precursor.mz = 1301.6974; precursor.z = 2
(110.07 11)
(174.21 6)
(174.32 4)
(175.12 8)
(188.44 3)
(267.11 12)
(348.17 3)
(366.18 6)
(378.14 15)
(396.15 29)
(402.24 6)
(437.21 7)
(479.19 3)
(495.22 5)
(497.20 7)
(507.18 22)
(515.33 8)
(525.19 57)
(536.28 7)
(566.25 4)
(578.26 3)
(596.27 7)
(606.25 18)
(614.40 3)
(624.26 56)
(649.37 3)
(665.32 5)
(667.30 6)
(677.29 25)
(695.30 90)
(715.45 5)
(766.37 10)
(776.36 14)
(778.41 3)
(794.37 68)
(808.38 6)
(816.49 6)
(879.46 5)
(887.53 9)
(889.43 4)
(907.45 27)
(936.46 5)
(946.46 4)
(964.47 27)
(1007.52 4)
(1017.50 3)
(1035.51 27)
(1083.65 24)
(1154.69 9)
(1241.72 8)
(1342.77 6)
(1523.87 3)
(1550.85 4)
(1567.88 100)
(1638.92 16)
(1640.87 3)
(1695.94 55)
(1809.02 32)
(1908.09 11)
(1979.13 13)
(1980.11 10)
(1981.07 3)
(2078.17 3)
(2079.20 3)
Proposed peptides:
  EEHEVAVLGAPQTSAPVATTVINIR | 0.99
Molecular formula: C113H188N32O38
Calculated monoisotopic mass: 2601.3762 Da
Intensity explained: 92%
Protein: Interferon induced transmembrane protein 3 (IFITM3, A0A0B8RSR9)
Species: Sus scrofa
Order not shown by the fragments: E1-H3, P11-Q12, P16-V17, N23-I24
Marked peaks:
  110.07 imm. H
  175.12 y1
  267.11 int. EH
  348.17 int. HEV-18
  366.18 int. HEV
  378.14 b3-18
  396.15 b3
  402.24 y3
  437.21 int. HEVA
  495.22 int. EHEV
  497.20 a4
  507.18 b4-18
  515.33 y4
  525.19 b4
  596.27 a5
  606.25 b5-18
  614.40 y5
  624.26 b5
  667.30 a6
  677.29 b6-18
  695.30 b6
  715.45 y6
  766.37 a7
  776.36 b7-18
  794.37 b7
  816.49 y7
  879.46 a8
  887.53 y8
  907.45 b8
  946.46 b9-18
  964.47 b9
  1007.52 a10
  1017.50 b10-18
  1035.51 b10
  1083.65 y10
  1154.69 y11
  1241.72 y12
  1342.77 y13
  1550.85 y15-17
  1567.88 y15
  1638.92 y16
  1695.94 y17
  1809.02 y18
  1908.09 y19
  1979.13 y20

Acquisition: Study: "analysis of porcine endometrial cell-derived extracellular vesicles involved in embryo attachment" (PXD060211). This sample is of Sus scrofa domesticus origin. Recorded for this sample: strain: primary endometrial cells; material: extracellular vesicles from cell culture medium; medium: DMEM without fetal bovine serum. The peptides result from digestion with trypsin. The data come from Q Exactive.